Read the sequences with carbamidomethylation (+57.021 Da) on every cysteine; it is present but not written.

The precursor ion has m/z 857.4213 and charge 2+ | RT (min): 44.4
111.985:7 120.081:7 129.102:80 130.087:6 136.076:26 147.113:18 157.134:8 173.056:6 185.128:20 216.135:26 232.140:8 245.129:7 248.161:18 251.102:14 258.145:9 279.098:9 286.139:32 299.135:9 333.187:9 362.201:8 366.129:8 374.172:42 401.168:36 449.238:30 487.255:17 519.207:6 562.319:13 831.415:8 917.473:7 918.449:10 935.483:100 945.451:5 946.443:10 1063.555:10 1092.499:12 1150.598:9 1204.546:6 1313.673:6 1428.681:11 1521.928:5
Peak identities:
mz,ion
147.113,y1
248.161,y2
362.201,y3
449.238,y4
562.319,y5
935.483,y8
1150.598,y10
1313.673,y11
1428.681,y12
173.056,b2
286.139,b3
401.168,b4
129.102,y1-H2O
130.087,y1-NH3
917.473,y8-H2O
918.449,y8-NH3
258.145,a3
216.135,internal SK
245.129,internal PF
251.102,internal YS
279.098,internal DY
366.129,internal DYS
374.172,internal PFE
487.255,internal PFEI
120.081,imm(F)
136.076,imm(Y)
Best match: DGIDYSKPFEISNTK (99%)
Mods: none; Formula: C76H116N18O27; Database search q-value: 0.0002; Source protein: Family 1 extracellular solute-binding protein (TPE_2451, S5ZWW4); Protein positions: 164-178; Precursor neutral mass: 1712.828 Da

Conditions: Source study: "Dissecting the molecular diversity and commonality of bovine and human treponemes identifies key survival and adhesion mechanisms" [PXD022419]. Conditions of this sample: organism: Treponema pedis; material: cell pellet. Enzyme used for proteolysis: trypsin. Note that the instrument was Q Exactive.